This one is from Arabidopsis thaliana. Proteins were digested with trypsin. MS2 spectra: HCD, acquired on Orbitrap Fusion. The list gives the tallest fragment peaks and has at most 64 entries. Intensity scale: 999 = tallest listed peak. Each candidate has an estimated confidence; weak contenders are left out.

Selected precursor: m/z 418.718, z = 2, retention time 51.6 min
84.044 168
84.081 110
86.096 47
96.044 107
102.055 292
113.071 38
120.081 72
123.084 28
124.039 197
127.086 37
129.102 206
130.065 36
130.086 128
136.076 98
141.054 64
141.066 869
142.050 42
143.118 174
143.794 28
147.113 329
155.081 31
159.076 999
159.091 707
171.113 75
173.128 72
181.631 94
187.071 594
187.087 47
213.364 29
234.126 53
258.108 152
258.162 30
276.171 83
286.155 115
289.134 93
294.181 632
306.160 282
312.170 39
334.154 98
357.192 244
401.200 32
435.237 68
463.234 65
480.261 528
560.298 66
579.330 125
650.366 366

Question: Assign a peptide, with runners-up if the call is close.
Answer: GEAVWFK
Chance of being right: 0.99
Also possible: none in contention

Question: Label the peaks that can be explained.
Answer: a2 159.076 | imm(W) 159.091 | y2 294.181 | b2 187.071 | y3 480.261 | y5 650.366 | y1 147.113 | imm(E) 102.055 | internal WF-CO 306.160 | internal AVW 357.192 | y1-H2O 129.102 | internal AV-CO 143.118 | imm(E-H2O) 84.044 | b3 258.108 | y1-NH3 130.086 | y4 579.330 | internal VW 286.155 | imm(K-NH3) 84.081 | internal WF 334.154 | y2-H2O 276.171 | internal AV 171.113 | imm(F) 120.081 | y3-NH3 463.234 | internal VW-CO 258.162

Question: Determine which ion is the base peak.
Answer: m/z: 159.076 | Ion: a2 | Description: the first 2 residues (GE), charge 1+, minus CO

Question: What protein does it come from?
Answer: Chlorophyll a-b binding protein 2.4, chloroplastic (LHCB2.4, Q9XF87), residues 127 to 133; number of other genes with the same peptide: 17.